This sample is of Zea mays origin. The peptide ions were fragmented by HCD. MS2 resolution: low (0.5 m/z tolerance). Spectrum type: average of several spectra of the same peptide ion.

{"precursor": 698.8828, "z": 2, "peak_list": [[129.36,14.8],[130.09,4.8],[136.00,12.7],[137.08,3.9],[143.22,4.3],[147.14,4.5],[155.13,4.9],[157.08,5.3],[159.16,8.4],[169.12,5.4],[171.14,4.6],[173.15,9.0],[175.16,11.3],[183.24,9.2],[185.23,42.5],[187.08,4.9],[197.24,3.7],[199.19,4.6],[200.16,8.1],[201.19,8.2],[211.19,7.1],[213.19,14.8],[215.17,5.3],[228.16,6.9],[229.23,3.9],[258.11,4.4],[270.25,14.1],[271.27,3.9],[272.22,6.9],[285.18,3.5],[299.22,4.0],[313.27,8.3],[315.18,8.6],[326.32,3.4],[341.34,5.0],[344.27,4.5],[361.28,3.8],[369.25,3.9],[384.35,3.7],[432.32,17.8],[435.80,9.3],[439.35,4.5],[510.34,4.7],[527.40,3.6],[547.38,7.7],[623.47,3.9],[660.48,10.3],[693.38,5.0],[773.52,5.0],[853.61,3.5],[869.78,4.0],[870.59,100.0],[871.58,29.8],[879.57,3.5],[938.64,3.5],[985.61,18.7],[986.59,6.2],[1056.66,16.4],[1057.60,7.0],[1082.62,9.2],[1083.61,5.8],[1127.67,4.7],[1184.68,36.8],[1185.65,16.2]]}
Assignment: LVGAADPILDAWR
Chance of being right: 99%
Mods: none; Elemental formula: C64H101N17O18; Calculated mass: 1395.7510 Da; Intensity explained: 65%; Backbone bonds with an ion: 11 of 12; Stretches of unproven order: L1-V2
Matched peaks: 159.16 [Imm-W], 175.16 [y1], 185.23 [a2], 213.19 [b2], 270.25 [b3], 313.27 [a4], 341.34 [b4], 344.27 [y2-NH3], 361.28 [y2], 384.35 [a5], 432.32 [y3], 435.80 [y7²⁺], 527.40 [b6], 547.38 [y4], 660.48 [y5], 773.52 [y6], 853.61 [y7-NH3], 870.59 [y7], 871.58 [y7+i], 985.61 [y8], 986.59 [y8+i], 1056.66 [y9], 1057.60 [y9+i], 1127.67 [y10], 1184.68 [y11], 1185.65 [y11+i]